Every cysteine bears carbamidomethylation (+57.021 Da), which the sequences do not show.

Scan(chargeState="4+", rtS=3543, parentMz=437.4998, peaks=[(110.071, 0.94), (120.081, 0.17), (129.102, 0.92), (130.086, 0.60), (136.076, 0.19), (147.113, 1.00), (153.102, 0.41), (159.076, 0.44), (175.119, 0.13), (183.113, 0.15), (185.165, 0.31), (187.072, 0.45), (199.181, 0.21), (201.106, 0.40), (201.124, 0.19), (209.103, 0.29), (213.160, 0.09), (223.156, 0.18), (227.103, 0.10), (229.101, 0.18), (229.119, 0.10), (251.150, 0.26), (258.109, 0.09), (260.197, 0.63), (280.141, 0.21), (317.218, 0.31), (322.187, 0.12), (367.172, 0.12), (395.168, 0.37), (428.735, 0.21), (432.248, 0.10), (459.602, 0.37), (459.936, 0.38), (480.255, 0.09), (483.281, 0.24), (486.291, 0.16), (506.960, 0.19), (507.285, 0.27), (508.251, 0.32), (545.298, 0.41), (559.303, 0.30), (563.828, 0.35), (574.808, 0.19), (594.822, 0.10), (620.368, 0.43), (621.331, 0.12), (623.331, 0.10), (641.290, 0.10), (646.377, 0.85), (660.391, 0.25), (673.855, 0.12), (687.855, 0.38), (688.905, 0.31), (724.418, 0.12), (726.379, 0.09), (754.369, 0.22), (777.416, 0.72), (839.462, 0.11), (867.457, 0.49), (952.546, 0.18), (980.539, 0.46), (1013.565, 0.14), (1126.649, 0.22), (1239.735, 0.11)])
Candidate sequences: none found
Observed mass: 1745.970 Da

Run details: Source organism: Dehalobacter restrictus. The sample was digested using trypsin. Peptides were fragmented with HCD and the spectra were recorded on Orbitrap Exploris 480.